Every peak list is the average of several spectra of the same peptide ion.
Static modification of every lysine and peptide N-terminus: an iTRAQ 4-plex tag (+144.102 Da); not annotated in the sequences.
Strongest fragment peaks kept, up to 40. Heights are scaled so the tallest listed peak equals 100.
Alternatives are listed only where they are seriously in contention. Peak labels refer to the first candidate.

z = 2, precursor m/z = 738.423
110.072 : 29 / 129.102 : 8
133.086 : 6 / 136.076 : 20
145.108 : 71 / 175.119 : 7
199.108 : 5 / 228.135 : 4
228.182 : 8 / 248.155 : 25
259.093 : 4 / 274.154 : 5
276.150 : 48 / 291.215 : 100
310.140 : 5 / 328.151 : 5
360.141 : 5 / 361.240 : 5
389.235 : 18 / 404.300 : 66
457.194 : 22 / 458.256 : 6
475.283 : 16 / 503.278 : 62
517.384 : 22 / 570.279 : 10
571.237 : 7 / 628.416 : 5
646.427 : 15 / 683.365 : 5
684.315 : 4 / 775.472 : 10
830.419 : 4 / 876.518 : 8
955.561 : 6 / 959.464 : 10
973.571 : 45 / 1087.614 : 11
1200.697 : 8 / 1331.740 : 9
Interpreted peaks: 291.215 y1 +K | 404.300 y2 +L | 517.384 y3 +I | 646.427 y4 +E | 775.472 y5 +E | 876.518 y6 +T | 973.571 y7 +P | 1087.614 y8 +N | 1200.697 y9 +L | 276.150 b1 +M | 389.235 b2 +L | 503.278 b3 +N | 830.419 b6 +PTE | 959.464 b7 +E | 628.416 y4-H2O | 955.561 y7-H2O | 683.365 b5-H2O | 248.155 a1 | 361.240 a2 | 475.283 a3 | 199.108 PT internal | 228.135 LN internal | 259.093 EE internal | 310.140 PTE-H2O internal | 328.151 PTE internal | 360.141 TEE internal | 457.194 PTEE internal | 570.279 PTEEI internal | 145.108 cleaved tag
Putative peptide: MLNPTEEILK (prob. 99%)
Mods: only the fixed ones | Elemental formula: C60[13C]6H114N14[15N]2O19S | Calculated monoisotopic mass: 1474.8309 Da | Share of listed intensity explained: 85% | Residues whose order the peaks leave open: none

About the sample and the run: The origin of the sample is Plasmodium falciparum. Fragmentation: HCD.